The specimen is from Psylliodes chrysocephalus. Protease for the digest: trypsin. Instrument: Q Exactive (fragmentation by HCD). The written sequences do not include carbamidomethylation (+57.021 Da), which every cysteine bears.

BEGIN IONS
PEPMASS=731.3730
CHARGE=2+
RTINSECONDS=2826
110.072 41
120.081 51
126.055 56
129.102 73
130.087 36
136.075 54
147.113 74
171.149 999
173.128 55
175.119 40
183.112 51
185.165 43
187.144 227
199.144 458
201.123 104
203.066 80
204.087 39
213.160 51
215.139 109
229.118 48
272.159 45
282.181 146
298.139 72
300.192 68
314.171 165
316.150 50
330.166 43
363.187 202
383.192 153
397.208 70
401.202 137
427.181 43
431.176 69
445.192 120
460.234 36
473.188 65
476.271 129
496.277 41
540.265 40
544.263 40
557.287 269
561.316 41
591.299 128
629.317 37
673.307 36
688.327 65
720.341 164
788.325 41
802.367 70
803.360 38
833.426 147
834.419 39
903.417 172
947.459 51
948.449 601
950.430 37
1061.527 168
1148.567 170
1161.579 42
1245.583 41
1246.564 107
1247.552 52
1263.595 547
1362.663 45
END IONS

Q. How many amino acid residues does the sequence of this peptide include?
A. 13 residues.

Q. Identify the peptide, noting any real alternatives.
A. VVDSIDIEDISEK - 99%

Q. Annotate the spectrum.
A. 171.15: a2; 948.45: y8; 1263.60: y11; 199.14: b2; 363.19: y3; 1148.57: y10; 1061.53: y9; 314.17: b3; 720.34: y6; 383.19: b4-H2O; 833.43: y7; 401.20: b4; 476.27: y4; 591.30: y5; 445.19: EDIS internal; 1246.56: y11-NH3; 201.12: SI internal; 203.07: DS internal; 147.11: y1; 129.10: y1-H2O; 298.14: DSI-H2O internal; 431.18: DSID internal; 473.19: DIED internal; 173.13: SI-CO internal; 183.11: SI-H2O internal; 316.15: DSI internal; 229.12: ID internal; 1362.66: y12; 330.17: ISE internal; 1245.58: y11-H2O; 496.28: b5-H2O; 629.32: b6; 130.09: y1-NH3

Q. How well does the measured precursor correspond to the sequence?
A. The calculated m/z equals 731.3696; accordingly, the error equals +4.7 ppm.